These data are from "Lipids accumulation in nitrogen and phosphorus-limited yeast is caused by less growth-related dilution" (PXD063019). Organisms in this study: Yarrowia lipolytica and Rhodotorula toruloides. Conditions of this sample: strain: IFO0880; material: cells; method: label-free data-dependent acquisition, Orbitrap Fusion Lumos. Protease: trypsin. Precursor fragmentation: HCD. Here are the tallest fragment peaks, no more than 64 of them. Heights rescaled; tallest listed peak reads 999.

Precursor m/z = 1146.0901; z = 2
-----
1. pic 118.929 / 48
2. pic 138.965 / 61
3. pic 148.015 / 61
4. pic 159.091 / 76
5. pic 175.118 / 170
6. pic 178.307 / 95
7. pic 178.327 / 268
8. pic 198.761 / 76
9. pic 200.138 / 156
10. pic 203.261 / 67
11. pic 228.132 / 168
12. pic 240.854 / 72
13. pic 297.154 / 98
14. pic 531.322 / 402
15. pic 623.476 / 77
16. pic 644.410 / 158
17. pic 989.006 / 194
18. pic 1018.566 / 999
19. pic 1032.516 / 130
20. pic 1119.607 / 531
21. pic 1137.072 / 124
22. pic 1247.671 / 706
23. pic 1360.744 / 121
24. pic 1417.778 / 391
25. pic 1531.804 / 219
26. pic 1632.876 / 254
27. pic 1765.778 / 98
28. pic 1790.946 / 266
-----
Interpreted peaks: 175.118 -> y1 | 531.322 -> y5 | 644.410 -> y6 | 1018.566 -> y9 | 1119.607 -> y10 | 1247.671 -> y11 | 1360.744 -> y12 | 1417.778 -> y13 | 1531.804 -> y14 | 1632.876 -> y15 | 1790.946 -> y17 | 989.006 -> y18²⁺ | 1032.516 -> y19²⁺ | 228.132 -> b2 | 297.154 -> b3-H2O | 200.138 -> a2 | 1137.072 -> precursor-H2O²⁺ | 159.091 -> immonium W
Candidate peptides:
* NISWGTTNGIQTPNYIGSLVR - very high
Mods: none
Molecular formula: C101H159N29O32
Monoisotopic mass: 2290.1706 Da
Error: -2.2 ppm
Cleavages seen: 13 of 20
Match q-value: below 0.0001
Observed mass: 2290.166 Da
Stretches of unproven order: N1-I2, G5-T6, P13-Y15, G17-V20